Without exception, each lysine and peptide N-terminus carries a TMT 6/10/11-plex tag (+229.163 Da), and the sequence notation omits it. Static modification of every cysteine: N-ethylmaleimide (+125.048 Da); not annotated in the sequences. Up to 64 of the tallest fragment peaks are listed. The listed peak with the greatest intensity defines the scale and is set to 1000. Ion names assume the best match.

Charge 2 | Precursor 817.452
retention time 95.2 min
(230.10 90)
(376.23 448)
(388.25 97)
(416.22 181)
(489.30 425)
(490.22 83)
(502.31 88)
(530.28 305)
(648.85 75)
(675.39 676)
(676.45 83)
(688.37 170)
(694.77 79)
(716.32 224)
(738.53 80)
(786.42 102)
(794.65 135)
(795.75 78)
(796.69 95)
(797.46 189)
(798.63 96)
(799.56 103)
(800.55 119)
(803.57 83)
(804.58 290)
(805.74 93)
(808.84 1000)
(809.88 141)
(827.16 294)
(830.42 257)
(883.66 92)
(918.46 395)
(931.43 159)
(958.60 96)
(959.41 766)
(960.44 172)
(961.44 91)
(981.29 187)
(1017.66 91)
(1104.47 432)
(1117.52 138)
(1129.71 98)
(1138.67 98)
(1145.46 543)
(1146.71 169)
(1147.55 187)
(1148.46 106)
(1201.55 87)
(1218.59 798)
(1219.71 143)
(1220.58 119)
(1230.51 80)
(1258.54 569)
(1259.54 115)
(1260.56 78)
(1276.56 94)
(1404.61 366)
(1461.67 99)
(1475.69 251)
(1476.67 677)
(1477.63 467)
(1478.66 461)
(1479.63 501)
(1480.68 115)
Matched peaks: 376.23 y1, 489.30 y2, 675.39 y3, 804.58 y4, 918.46 y5, 1104.47 y6, 1218.59 y7, 416.22 b1, 530.28 b2, 716.32 b3, 830.42 b4, 959.41 b5, 1145.46 b6, 1258.54 b7, 786.42 y4-H2O, 1201.55 y7-NH3, 388.25 a1, 502.31 a2, 688.37 a3, 931.43 a5, 1117.52 a6, 490.22 y2 isotope, 676.45 y3 isotope, 805.74 y4 isotope, 960.44 b5 isotope, 1219.71 y7 isotope, 1259.54 b7 isotope
Best candidate: WNWNEWLK
Confidence: 99%
PTMs: only the fixed ones | Calculated mass: 1632.8818 Da | Bonds covered: 7 of 7 | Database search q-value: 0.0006 | Source protein: Phosphatidylinositol 3-kinase catalytic subunit type 3 (Pik3c3, Q6PF93) | Measured neutral mass: 1632.889 Da | Order taken from the database: none

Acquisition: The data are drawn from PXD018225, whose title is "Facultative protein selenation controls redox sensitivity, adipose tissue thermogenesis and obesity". The biological material was derived from Mus musculus. Proteins were proteolysed with trypsin. Measured on LTQ Orbitrap Velos (CID). Fragment m/z values are accurate only to about 0.5.